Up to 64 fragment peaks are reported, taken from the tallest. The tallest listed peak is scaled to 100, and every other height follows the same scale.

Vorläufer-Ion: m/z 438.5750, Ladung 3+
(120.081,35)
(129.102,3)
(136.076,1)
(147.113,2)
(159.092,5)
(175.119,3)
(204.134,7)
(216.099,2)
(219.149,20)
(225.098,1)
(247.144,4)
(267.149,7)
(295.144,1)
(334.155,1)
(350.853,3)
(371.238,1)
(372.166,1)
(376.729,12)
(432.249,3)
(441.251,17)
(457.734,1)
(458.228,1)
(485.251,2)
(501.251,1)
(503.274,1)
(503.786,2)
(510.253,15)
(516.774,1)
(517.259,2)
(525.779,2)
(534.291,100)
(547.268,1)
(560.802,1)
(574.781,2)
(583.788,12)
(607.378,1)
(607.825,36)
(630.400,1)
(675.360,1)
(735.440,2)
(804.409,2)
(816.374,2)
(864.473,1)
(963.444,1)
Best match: VFWEGAPRPVR
How sure: confident, 99%
Modifications: none
Precursor error: -0.7 ppm
Intensity explained: 74%
Bond coverage: 6 of 10
Observed mass: 1312.703 Da
Stretches of unproven order: G5-R8, P9-V10
Annotation: y1 at 175.119, y3 at 371.238, y7++ at 376.729, y8++ at 441.251, y9++ at 534.291, y10++ at 607.825, b2 at 247.144, y8-NH3 at 864.473, y8-H2O++ at 432.249, y9-NH3++ at 525.779, a2 at 219.149, internal-FW at 334.155, Imm-F at 120.081, Imm-W at 159.092

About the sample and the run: Conditions of this sample: run type: standard. Precursors were fragmented using HCD. Origin: chemical peptide synthesis.